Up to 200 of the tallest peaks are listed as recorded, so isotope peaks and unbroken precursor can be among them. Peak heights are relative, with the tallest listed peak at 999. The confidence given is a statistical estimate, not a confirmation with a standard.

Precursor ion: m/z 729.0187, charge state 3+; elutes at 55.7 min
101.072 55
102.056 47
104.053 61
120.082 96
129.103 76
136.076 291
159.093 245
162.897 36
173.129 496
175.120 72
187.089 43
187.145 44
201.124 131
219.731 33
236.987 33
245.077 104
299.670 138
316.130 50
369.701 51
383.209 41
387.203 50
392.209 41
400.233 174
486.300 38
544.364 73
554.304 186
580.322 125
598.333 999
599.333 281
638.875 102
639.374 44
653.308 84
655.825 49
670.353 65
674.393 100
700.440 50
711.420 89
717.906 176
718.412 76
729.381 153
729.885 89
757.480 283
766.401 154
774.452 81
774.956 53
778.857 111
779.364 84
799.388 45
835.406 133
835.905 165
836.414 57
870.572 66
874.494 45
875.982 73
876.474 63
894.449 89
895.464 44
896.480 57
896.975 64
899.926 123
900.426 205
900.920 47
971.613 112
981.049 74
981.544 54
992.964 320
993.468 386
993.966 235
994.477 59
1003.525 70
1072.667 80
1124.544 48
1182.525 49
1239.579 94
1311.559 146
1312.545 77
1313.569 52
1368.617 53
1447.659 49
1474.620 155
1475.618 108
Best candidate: SIWELMDAVDEYIPTPQR with a sodium ion in place of a proton (+21.982 Da) (unlocalised), probability 90%
Protein match: Elongation factor Tu (tuf, A0A1M6M036)
Location: 193-210
Identified fragments:
y5+: 598.333
a2+: 173.129
y16++ M+1: 993.468
y16++: 992.964
Imm-Y: 136.076
y5+ M+1: 599.333
Imm-W: 159.093
y16++ M+2: 993.966
y15++ M+1: 900.426
y3+: 400.233
y14++ M+1: 835.905
b12+: 1474.620
b11+: 1311.559
y5++: 299.670
y14++: 835.406
b2+: 201.124
y5-H2O+: 580.322
y15++: 899.926
y13++: 778.857
b12+ M+1: 1475.618
y6+: 711.420
y13++ M+1: 779.364
y1+: 175.120
y8+: 1003.525
Imm-M: 104.053
y14++ M+2: 836.414
Imm-Q: 101.072
WE internal: 316.130
b3+: 387.203
b10+: 1182.525
y11++: 655.825
Imm-E: 102.056
y15++ M+2: 900.920
y3-NH3+: 383.209

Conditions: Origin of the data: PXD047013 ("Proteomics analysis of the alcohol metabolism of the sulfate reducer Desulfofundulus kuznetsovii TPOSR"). Sample from Desulfofundulus sp. TPOSR. Sample details: strain: TPOSR (DSM 110707); genome: GCF_011393055.1; material: cells; treatment: lactate (20 mM) as electron donor; time: mid-exponential phase. Peptides were generated by digestion with trypsin. The instrument in this experiment was Orbitrap Exploris 480; ions were fragmented by HCD.